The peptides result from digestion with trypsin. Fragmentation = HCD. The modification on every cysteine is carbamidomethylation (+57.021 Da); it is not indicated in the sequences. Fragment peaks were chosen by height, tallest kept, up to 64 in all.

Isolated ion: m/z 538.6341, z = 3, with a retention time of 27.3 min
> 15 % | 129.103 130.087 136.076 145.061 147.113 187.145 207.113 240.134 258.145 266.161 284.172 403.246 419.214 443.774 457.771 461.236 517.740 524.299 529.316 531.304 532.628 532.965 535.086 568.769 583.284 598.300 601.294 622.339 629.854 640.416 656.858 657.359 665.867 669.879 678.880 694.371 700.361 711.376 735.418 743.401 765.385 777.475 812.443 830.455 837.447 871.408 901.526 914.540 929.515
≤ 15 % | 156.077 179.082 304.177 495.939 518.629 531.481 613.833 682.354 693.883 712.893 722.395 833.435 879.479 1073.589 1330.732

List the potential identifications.
(carb)-TLLLRHHVSTEHK - 99%

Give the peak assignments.
147.113 y1, 284.172 y2, 207.113 y3++, 601.294 y5, 700.361 y6, 419.214 y7++, 622.339 y10++, 678.880 y11++, 735.418 y12++, 145.061 b1, 258.145 b2, 640.416 b5, 777.475 b6, 914.540 b7, 457.771 b7++, 1330.732 b11, 665.867 b11++, 129.103 y1-H2O, 130.087 y1-NH3, 266.161 y2-H2O, 583.284 y5-H2O, 682.354 y6-H2O, 613.833 y10-NH3++, 669.879 y11-H2O++, 240.134 b2-H2O, 656.858 b11-H2O++, 657.359 b11-NH3++, 532.628 prec-H2O+++, 532.965 prec-NH3+++

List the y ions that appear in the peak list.
y1, y2, y3, y5, y6, y7, y10, y11 and y12.

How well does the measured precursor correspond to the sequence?
The theoretical value, m/z 538.6339, yields a relative error of +0.4 ppm.